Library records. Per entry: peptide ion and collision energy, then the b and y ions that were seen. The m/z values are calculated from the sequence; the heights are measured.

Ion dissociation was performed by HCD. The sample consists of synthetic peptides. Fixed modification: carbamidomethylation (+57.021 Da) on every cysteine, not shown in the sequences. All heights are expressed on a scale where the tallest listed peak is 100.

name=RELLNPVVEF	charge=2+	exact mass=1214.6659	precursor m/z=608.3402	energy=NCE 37
[166.09, 15] = y1
[295.13, 2] = y2
[313.68, 7] = b5 2+
[362.21, 4] = b6 2+
[399.24, 4] = b3
[512.32, 9] = b4
[626.36, 100] = b5
[723.41, 4] = b6
[822.48, 28] = b7
[921.55, 14] = b8
[1050.59, 5] = b9

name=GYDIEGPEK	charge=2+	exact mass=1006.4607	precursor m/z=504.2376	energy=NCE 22
[147.11, 3] = y1
[221.09, 31] = b2
[336.12, 29] = b3
[373.21, 3] = y3
[394.20, 2] = y7 2+
[430.23, 25] = y4
[449.20, 6] = b4
[475.73, 5] = y8 2+
[559.27, 34] = y5
[578.25, 5] = b5
[672.36, 25] = y6
[787.38, 100] = y7
[861.36, 2] = b8

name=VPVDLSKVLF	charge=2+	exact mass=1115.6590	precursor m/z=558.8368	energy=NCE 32
[166.09, 23] = y1
[197.13, 57] = b2
[279.17, 24] = y2
[296.20, 4] = b3
[370.22, 8] = b7 2+
[378.24, 1] = y3
[411.22, 8] = b4
[419.76, 3] = b8 2+
[476.30, 3] = b9 2+
[506.33, 7] = y4
[509.30, 100] = y9 2+
[524.31, 5] = b5
[593.37, 15] = y5
[611.34, 3] = b6
[706.45, 10] = y6
[739.43, 33] = b7
[821.48, 47] = y7
[838.50, 15] = b8
[920.55, 23] = y8
[951.59, 4] = b9
[1017.60, 6] = y9

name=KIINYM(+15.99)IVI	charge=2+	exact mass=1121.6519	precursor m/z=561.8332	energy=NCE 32
[132.10, 32] = y1
[231.17, 27] = y2
[242.19, 3] = b2
[316.69, 4] = b5 2+
[355.27, 9] = b3
[390.21, 60] = b6 2+
[469.31, 14] = b4
[632.38, 74] = b5
[779.41, 100] = b6
[892.50, 99] = b7
[991.56, 17] = b8

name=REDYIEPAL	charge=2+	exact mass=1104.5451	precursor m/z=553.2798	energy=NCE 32
[132.10, 12] = y1
[203.14, 8] = y2
[286.15, 1] = b2
[300.19, 34] = y3
[339.17, 1] = b5 2+
[401.18, 13] = b3
[403.69, 1] = b6 2+
[429.23, 1] = y4
[564.24, 22] = b4
[677.33, 24] = b5
[806.37, 100] = b6
[974.46, 12] = b8

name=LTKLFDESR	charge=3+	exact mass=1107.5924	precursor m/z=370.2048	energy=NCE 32
[175.12, 27] = y1
[215.14, 3] = b2
[262.15, 30] = y2
[343.23, 15] = b3
[391.19, 51] = y3
[447.74, 8] = y7 2+
[498.26, 5] = y8 2+
[506.22, 33] = y4
[653.29, 73] = y5
[766.37, 100] = y6
[894.47, 1] = y7